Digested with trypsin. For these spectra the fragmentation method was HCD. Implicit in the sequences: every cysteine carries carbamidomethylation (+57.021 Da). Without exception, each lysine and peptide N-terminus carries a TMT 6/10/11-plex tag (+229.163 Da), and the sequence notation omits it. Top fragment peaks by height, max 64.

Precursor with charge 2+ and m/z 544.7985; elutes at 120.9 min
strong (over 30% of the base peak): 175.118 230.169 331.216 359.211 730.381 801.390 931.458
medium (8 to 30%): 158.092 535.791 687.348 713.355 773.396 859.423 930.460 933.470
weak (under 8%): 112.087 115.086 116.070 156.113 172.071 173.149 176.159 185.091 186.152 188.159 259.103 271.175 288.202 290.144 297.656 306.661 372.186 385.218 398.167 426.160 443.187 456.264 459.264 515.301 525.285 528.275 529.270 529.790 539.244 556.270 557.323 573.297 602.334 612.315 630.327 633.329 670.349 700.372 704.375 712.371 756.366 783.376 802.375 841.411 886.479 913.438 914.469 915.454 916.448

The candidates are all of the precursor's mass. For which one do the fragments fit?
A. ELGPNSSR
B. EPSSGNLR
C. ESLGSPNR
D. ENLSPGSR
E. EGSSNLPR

B, that is, EPSSGNLR.

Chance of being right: 99%
Assigned peaks: {"y1": 175.118, "y2": 288.202, "y4": 459.264, "y6": 633.329, "y7": 730.381, "b1": 359.211, "b2": 456.264, "b4": 630.327, "b5": 687.348, "b6": 801.390, "b7": 914.469, "y1-17": 158.092, "y2-17": 271.175, "y3-17": 385.218, "y5-17": 529.270, "y7-18": 712.371, "y7-17": 713.355, "b3-18": 525.285, "b4-18": 612.315, "b6-18": 783.376, "a1": 331.216, "a3": 515.301, "a4": 602.334, "a6": 773.396, "a7": 886.479, "prec-18^2": 535.791, "int GN": 172.071, "int PS": 185.091, "int SGN": 259.103, "int SGNL": 372.186, "int PSSGN": 443.187, "int PSSGNL": 556.270, "R-17 immonium": 112.087, "cleaved tag": 230.169}